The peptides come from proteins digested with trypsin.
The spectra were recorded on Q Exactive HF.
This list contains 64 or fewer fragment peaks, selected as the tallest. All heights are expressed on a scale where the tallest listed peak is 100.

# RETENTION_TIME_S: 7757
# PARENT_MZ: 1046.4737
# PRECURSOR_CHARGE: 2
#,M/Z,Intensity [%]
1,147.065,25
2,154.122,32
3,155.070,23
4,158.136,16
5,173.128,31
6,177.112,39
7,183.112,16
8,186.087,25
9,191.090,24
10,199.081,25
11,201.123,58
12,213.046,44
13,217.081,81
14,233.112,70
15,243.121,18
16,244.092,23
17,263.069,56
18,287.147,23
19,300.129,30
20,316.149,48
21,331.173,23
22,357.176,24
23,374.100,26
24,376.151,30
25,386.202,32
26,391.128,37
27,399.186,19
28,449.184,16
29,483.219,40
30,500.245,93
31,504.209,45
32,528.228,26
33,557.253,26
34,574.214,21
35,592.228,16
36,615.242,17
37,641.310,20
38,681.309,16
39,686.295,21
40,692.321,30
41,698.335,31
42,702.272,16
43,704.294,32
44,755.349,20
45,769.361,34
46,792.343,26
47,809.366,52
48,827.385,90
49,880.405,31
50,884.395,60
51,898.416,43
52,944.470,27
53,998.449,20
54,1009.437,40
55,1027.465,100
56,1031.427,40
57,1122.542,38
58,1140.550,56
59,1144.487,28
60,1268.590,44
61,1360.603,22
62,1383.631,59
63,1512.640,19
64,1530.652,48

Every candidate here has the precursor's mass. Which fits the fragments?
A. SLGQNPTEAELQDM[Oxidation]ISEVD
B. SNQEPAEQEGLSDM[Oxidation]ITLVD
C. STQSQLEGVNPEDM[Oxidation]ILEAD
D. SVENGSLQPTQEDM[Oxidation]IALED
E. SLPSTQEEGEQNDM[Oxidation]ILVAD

SLGQNPTEAELQDM[Oxidation]ISEVD, candidate A.

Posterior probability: 0.99
What each peak is:
233.11: y2 +VD
449.18: y4 +SE
201.12: b2 +SL
386.20: b4 +GQ
500.25: b5 +N
698.34: b7 +PT
827.39: b8 +E
898.42: b9 +A
1027.47: b10 +E
1140.55: b11 +L
1268.59: b12 +Q
1383.63: b13 +D
1530.65: b14 +M[Oxidation]
183.11: b2-18
483.22: b5-17
681.31: b7-17
809.37: b8-18
880.41: b9-18
1122.54: b11-18
1512.64: b14-18
173.13: a2
186.09: int. GQ
217.08: int. SE
244.09: int. QD
263.07: int. DM[Oxidation]
300.13: int. GQN
316.15: int. SEV
357.18: int. LQD
376.15: int. DM[Oxidation]I
391.13: int. QDM[Oxidation]
399.19: int. PTEA
504.21: int. LQDM[Oxidation]
528.23: int. PTEAE
641.31: int. PTEAEL